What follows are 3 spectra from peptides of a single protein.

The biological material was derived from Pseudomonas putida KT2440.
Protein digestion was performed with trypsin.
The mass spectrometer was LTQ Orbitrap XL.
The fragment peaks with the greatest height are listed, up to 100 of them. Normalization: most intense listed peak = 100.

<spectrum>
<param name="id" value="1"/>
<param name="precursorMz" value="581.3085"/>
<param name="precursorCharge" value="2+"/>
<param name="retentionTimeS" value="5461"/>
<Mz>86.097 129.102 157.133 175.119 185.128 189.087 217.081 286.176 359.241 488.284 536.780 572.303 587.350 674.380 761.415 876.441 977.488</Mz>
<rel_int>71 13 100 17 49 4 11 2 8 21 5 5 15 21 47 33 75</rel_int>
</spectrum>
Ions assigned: 86.097 (imm. L/I), 157.133 (a2), 175.119 (y1), 185.128 (b2), 189.087 (internal TD-CO), 217.081 (internal TD), 286.176 (b3), 359.241 (y3), 488.284 (y4), 536.780 (y10-H2O(2+)), 572.303 (prec-H2O(2+)), 587.350 (y5), 674.380 (y6), 761.415 (y7), 876.441 (y8), 977.488 (y9)
Sequence: ALTDSSVELAR (prob. 99%)

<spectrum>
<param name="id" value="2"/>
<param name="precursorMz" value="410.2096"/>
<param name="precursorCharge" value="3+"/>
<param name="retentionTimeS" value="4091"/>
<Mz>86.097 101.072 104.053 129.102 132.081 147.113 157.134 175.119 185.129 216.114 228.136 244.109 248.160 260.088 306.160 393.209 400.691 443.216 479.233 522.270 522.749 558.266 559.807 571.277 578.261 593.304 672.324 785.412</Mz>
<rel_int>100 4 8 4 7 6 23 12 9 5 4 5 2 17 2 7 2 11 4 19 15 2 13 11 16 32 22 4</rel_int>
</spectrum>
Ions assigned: 86.097 (imm. L/I), 101.072 (imm. Q), 104.053 (imm. M), 157.134 (a2), 175.119 (y1), 185.129 (b2), 260.088 (internal SGD), 306.160 (y2), 393.209 (y6(2+)), 443.216 (y3), 479.233 (y8(2+)), 522.749 (y9(2+)), 558.266 (y10(2+)), 571.277 (y4), 672.324 (y5), 785.412 (y6)
Sequence: IASGDLTQHMR (prob. 99%)

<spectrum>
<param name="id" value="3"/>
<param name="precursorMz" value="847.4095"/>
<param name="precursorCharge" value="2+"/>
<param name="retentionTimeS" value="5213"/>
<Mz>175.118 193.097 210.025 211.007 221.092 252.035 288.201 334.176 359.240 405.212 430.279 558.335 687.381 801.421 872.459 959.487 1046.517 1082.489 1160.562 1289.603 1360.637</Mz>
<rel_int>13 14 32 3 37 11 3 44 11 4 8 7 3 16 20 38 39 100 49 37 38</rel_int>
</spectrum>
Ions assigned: 175.118 (y1), 193.097 (a2), 221.092 (b2), 288.201 (y2), 334.176 (b3), 359.240 (y3), 405.212 (b4), 430.279 (y4), 558.335 (y5), 687.381 (y6), 801.421 (y7), 872.459 (y8), 959.487 (y9), 1046.517 (y10), 1160.562 (y11), 1289.603 (y12), 1360.637 (y13)
Sequence: GYIAENSSANEQAALR (prob. 99%)

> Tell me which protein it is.
Methyl-accepting chemotaxis protein McpS (mcpS, Q88E10).

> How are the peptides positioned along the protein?
GYIAENSSANEQAALR (188-203), IASGDLTQHMR (326-336), ALTDSSVELAR (548-558).

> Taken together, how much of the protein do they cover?
Sequence coverage: 38/639 residues, 6%.